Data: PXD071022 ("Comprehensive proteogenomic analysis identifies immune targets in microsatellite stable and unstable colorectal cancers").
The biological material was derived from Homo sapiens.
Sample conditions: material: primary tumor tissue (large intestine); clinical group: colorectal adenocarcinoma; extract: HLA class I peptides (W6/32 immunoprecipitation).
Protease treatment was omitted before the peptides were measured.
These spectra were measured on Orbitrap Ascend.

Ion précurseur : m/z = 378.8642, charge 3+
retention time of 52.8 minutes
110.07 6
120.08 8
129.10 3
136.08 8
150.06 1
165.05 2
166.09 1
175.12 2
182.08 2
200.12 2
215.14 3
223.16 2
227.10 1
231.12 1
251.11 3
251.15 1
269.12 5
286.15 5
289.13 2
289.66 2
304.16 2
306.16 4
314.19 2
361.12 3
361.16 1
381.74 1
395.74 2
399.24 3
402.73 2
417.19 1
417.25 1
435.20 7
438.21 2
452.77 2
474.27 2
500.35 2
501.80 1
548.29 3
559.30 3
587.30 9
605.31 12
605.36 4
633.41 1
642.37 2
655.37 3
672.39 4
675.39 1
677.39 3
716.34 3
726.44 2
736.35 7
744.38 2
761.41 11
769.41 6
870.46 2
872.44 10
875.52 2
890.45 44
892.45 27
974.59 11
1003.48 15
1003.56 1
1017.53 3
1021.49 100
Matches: {"LERMGLERM": "99%"}
Formula: C46H83N15O14S2 | Calculated mass: 1133.5685 Da | Precursor error: +2.0 ppm | Cleavages seen: 8 of 8 | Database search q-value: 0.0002 | Observed mass: 1133.571 Da
Fragment ions: y1 at 150.06; b3++ at 200.12; a2 at 215.14; internal ER at 286.15; y2-NH3 at 289.13; y2 at 306.16; b3 at 399.24; y3-H2O at 417.19; y3 at 435.20; y7-NH3++ at 438.21; y4 at 548.29; a5 at 559.30; b5 at 587.30; y5 at 605.31; y6 at 736.35; y7 at 892.45; y8-H2O at 1003.48; y8 at 1021.49